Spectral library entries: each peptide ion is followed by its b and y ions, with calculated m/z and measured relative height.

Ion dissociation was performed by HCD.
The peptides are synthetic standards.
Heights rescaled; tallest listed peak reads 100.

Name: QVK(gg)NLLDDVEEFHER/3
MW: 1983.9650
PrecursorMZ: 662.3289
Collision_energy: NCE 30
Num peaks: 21
175.1190 26 y1
228.1343 16 b2
294.6481 7 y4^2+
304.1616 13 y2
359.1694 6 y5^2+
423.6907 17 y6^2+
441.2205 23 y3
470.2722 17 b3
473.2249 26 y7^2+
530.7383 19 y8^2+
588.2889 46 y4
644.7938 36 y10^2+
701.3359 15 y11^2+
717.3315 60 y5
758.3574 26 y12^2+
846.3741 100 y6
879.4263 30 y13^2+
945.4424 23 y7
1060.4694 28 y8
1175.4963 47 y9
1288.5804 11 y10

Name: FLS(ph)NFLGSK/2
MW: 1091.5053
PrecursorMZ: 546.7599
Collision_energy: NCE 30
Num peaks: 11
147.1128 15 y1
234.1448 11 y2
261.1598 38 b2
291.1663 62 y3
404.2504 27 y4
428.1581 5 b3
473.2257 9 y8^2+
551.3188 19 y5
665.3617 22 y6
832.3600 100 y7
945.4442 11 y8

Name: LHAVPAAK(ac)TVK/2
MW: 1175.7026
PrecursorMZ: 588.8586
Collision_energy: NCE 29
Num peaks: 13
147.1128 3 y1
246.1812 2 y2
251.1503 74 b2
322.1874 58 b3
347.2289 3 y3
421.2558 27 b4
517.3344 2 y4
532.3166 41 y10^2+
659.4086 2 y6
756.4614 100 y7
830.4883 2 b8
855.5298 26 y8
926.5670 75 y9

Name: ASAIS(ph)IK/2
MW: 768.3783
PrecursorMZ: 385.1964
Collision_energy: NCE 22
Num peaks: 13
147.1128 74 y1
159.0764 62 b2
230.1135 2 b3
260.1969 25 y2
306.1618 9 y5^2+
343.1976 2 b4
349.6779 18 y6^2+
427.1952 18 y3
510.1960 70 b5
540.2793 22 y4
611.3164 100 y5
623.2800 27 b6
698.3484 62 y6

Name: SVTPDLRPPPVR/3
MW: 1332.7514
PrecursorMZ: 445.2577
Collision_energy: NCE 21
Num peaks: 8
187.1077 14 b2
288.1554 6 b3
417.7690 16 y7^2+
475.2825 2 y8^2+
523.8089 40 y9^2+
565.3456 2 y5
574.3328 100 y10^2+
623.8669 1 y11^2+

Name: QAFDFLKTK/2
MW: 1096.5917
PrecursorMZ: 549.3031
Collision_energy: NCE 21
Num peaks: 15
147.1128 16 y1
200.1030 47 b2
248.1605 28 y2
347.1714 7 b3
376.2554 14 y3
449.7553 15 y7^2+
462.1983 15 b4
485.2738 5 y8^2+
489.3395 8 y4
636.4079 37 y5
722.3508 7 b6
751.4349 26 y6
898.5033 100 y7
951.4935 6 b8
969.5404 7 y8

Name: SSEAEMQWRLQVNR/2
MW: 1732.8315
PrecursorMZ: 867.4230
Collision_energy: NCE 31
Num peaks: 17
175.0713 8 b2
175.1190 66 y1
289.1619 10 y2
304.1139 16 b3
375.1510 20 b4
388.2303 18 y3
504.1936 25 b5
516.2889 17 y4
550.3096 8 y8^2+
615.8298 96 y9^2+
629.3729 23 y5
680.3511 17 y10^2+
715.8697 100 y11^2+
1105.4731 13 b9
1346.6157 12 b11
1445.6842 9 b12
1559.7271 47 b13

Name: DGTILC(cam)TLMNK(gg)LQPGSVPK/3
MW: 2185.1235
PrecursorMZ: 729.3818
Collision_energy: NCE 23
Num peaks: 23
147.1128 2 y1
244.1656 22 y2
274.1034 31 b3
292.6738 4 y6^2+
387.1874 22 b4
500.2715 18 b5
534.3140 6 y9^2+
584.3402 69 y6
591.3355 10 y10^2+
656.8557 18 y11^2+
660.3021 4 b6
681.3312 12 b11^2+
712.3988 27 y7
713.3978 15 y12^2+
737.8733 6 b12^2+
763.9216 14 y13^2+
801.9025 17 b13^2+
843.9370 68 y14^2+
874.4339 4 b8
900.4789 100 y15^2+
957.0210 33 y16^2+
971.9899 20 b17^2+
1005.4744 4 b9

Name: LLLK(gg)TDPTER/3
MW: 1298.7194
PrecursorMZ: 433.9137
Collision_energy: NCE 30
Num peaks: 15
175.1190 8 y1
227.1754 25 b2
251.6346 28 y4^2+
304.1616 5 y2
340.2595 2 b3
405.2092 18 y3
480.7409 13 y7^2+
502.2620 100 y4
537.2829 16 y8^2+
582.3973 1 b4
593.8250 2 y9^2+
617.2889 11 y5
718.3366 33 y6
798.4720 2 b6
960.4745 5 y7

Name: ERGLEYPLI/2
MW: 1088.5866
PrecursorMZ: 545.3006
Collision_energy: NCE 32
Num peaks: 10
132.1019 13 y1
245.1860 4 y2
342.2387 12 y3
374.6848 5 b6^2+
423.2112 9 b7^2+
456.2565 2 b4
505.3021 1 y4
585.2991 32 b5
748.3624 100 b6
958.4993 19 b8